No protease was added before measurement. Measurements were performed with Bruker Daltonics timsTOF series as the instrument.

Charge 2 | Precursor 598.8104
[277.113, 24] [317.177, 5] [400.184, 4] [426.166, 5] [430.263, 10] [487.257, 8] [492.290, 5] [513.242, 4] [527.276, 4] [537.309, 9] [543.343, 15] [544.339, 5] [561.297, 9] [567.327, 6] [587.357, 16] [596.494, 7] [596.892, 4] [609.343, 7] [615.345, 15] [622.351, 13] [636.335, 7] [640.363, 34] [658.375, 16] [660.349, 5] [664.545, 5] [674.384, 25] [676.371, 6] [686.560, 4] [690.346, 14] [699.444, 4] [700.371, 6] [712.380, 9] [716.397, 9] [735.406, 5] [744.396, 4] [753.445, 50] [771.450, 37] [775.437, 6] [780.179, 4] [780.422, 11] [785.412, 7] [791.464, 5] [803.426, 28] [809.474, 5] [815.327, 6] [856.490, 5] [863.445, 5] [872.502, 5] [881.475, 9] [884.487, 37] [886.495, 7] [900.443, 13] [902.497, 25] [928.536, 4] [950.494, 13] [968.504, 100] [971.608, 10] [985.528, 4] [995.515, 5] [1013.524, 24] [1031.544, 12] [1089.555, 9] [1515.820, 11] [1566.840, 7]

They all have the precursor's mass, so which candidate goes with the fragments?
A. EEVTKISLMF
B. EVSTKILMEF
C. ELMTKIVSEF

Best fit: B

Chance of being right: 0.99
Labelled peaks: [(277.113, "y2-18"), (317.177, "internal STK"), (426.166, "y3"), (430.263, "internal STKI"), (487.257, "internal ILME"), (527.276, "b5-18"), (640.363, "b6-18"), (658.375, "b6"), (753.445, "b7-18"), (771.450, "b7"), (780.422, "y6"), (881.475, "y7"), (884.487, "b8-18"), (902.497, "b8"), (950.494, "y8-18"), (968.504, "y8"), (1013.524, "b9-18"), (1031.544, "b9")]